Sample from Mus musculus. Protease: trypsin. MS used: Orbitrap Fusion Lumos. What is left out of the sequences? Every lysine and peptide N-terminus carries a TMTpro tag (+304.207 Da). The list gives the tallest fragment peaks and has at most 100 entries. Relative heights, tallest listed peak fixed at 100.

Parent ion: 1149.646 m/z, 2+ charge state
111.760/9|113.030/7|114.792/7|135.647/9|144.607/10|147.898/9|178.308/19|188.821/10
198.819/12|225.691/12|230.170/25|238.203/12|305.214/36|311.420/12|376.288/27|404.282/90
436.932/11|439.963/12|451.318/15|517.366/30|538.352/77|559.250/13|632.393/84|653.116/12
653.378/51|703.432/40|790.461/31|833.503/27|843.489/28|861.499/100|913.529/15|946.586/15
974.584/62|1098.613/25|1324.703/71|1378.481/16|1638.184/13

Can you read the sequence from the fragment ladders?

A neutral mass of 2297.277 Da follows from the precursor at m/z 1149.646 with charge 2+.

y ladder, read from the C-terminal end, beginning with water plus a proton (19.018):
y1 451.318: +432.300 = K(+304.21)
y2 538.352: +87.034 = S
y3 653.378: +115.026 = D
y5 913.529: +260.151 = tentatively F + L/I, order unknown
y7 1098.613: +185.084 = tentatively A + N, or G + Q, order unknown
y9 1324.703: +226.090 = tentatively E + P, order unknown
Subtracting the last y ion from MH+: 973.58 = a gap (residues unknown)

b fragments, read from the N-terminus, starting with one proton (1.007):
b1 404.282: +403.275 = V with the terminal +304.21
b2 517.366: +113.084 = L/I
b3 632.393: +115.027 = a mass that would fit D
b4 703.432: +71.039 = A
b5 790.461: +87.029 = S
b6 861.499: +71.038 = A
b7 974.584: +113.085 = L/I

What the steps support is VL<gap 115.027>ASAL<gap 226.090><gap 185.084><gap 260.151>DSK; they leave the rest open. Mass does not tell L from I, so L stands for either.

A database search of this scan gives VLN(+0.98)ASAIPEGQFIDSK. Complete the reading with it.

- N(+0.98): calculated 115.027, observed 115.027
- PE: calculated 226.095, observed 226.090
- GQ: calculated 185.080, observed 185.084
- FI: calculated 260.152, observed 260.151
Calculated mass 2297.276 Da; observed 2297.277 Da.

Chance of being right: 99%
Marked peaks: 305.21 -> whole tag, 376.29 -> a_1, 404.28 -> b_1, 451.32 -> y_1, 517.37 -> b_2, 538.35 -> y_2, 559.25 -> int. PEGQF, 632.39 -> b_3, 653.38 -> y_3, 703.43 -> b_4, 790.46 -> b_5, 833.50 -> a_6, 843.49 -> b_6-H2O, 861.50 -> b_6, 913.53 -> y_5, 946.59 -> a_7, 974.58 -> b_7, 1098.61 -> y_7, 1324.70 -> y_9